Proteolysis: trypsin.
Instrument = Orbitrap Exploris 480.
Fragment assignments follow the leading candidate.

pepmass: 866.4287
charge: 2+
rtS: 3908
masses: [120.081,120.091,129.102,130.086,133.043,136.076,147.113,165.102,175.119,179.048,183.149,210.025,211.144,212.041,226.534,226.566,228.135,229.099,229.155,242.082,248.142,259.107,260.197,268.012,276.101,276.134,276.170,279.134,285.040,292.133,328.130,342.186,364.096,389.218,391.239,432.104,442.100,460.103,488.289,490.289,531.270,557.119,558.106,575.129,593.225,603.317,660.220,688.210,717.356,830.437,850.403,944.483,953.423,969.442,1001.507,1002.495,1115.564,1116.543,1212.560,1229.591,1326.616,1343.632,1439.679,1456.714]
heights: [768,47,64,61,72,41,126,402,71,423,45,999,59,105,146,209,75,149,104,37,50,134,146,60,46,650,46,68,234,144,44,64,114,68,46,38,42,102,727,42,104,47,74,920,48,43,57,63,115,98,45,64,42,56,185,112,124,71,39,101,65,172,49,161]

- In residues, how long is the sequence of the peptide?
  It contains 15 residues.

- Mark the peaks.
  y1 +K	147.113
y2 +I	260.197
y3 +M	391.239
y4 +P	488.289
y5 +D	603.317
y6 +N	717.356
y7 +L	830.437
y8 +N	944.483
y9 +G	1001.507
y10 +N	1115.564
y11 +N	1229.591
y12 +N	1343.632
y13 +L	1456.714
b2 +FQ	276.134
b3 +L	389.218
y1-H2O	129.102
y1-NH3	130.086
y11-NH3	1212.560
y12-NH3	1326.616
y13-NH3	1439.679
b2-NH3	259.107
a2	248.142
int. LN	228.135
int. PM	229.099
int. PMI	342.186
imm F	120.081

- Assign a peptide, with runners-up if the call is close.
  FQLNNNGNLNDPMIK [very strong]